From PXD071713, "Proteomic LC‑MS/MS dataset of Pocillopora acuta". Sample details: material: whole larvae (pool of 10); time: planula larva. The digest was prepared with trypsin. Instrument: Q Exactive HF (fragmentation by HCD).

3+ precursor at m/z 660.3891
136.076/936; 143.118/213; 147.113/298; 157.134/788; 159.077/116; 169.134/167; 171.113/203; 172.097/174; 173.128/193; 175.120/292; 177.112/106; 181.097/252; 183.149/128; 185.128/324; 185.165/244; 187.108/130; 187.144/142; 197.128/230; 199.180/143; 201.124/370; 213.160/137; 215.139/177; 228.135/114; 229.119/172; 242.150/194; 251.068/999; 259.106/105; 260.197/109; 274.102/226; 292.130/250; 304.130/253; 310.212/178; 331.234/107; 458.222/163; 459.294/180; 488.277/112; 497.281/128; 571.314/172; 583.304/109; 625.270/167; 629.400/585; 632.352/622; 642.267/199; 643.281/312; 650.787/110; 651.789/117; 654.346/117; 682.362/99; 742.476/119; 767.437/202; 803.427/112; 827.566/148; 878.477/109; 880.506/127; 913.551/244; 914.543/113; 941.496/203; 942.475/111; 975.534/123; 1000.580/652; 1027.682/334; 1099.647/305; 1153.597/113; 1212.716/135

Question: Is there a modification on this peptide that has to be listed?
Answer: The answer is no.

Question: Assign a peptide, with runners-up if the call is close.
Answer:
#1 AISADLPVLVSGNIGLGAALK (99%)

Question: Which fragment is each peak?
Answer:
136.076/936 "unassigned"; 143.118/213 "unassigned"; 147.113/298 "y1"; 157.134/788 "a2"; 159.077/116 "unassigned"; 169.134/167 "unassigned"; 171.113/203 "unassigned"; 172.097/174 "unassigned"; 173.128/193 "unassigned"; 175.120/292 "unassigned"; 177.112/106 "unassigned"; 181.097/252 "unassigned"; 183.149/128 "unassigned"; 185.128/324 "b2"; 185.165/244 "unassigned"; 187.108/130 "unassigned"; 187.144/142 "unassigned"; 197.128/230 "unassigned"; 199.180/143 "unassigned"; 201.124/370 "unassigned"; 213.160/137 "unassigned"; 215.139/177 "unassigned"; 228.135/114 "internal GLG"; 229.119/172 "unassigned"; 242.150/194 "internal LGA"; 251.068/999 "unassigned"; 259.106/105 "internal SGN"; 260.197/109 "y2"; 274.102/226 "internal SAD"; 292.130/250 "unassigned"; 304.130/253 "unassigned"; 310.212/178 "internal LPV"; 331.234/107 "y3"; 458.222/163 "b5"; 459.294/180 "y5"; 488.277/112 "unassigned"; 497.281/128 "unassigned"; 571.314/172 "b6"; 583.304/109 "unassigned"; 625.270/167 "unassigned"; 629.400/585 "y7"; 632.352/622 "unassigned"; 642.267/199 "unassigned"; 643.281/312 "unassigned"; 650.787/110 "unassigned"; 651.789/117 "unassigned"; 654.346/117 "unassigned"; 682.362/99 "unassigned"; 742.476/119 "y8"; 767.437/202 "b8"; 803.427/112 "unassigned"; 827.566/148 "unassigned"; 878.477/109 "unassigned"; 880.506/127 "b9"; 913.551/244 "y10"; 914.543/113 "unassigned"; 941.496/203 "unassigned"; 942.475/111 "unassigned"; 975.534/123 "unassigned"; 1000.580/652 "y11"; 1027.682/334 "unassigned"; 1099.647/305 "y12"; 1153.597/113 "unassigned"; 1212.716/135 "y13"

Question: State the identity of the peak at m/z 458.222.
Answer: Peak at m/z 458.222, assigned b5: the first 5 residues (AISAD), charge 1+.

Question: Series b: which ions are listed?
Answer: b2, b5, b6, b8 and b9.

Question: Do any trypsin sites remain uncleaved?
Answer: No.

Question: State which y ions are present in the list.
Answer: y1, y2, y3, y5, y7, y8, y10, y11, y12 and y13.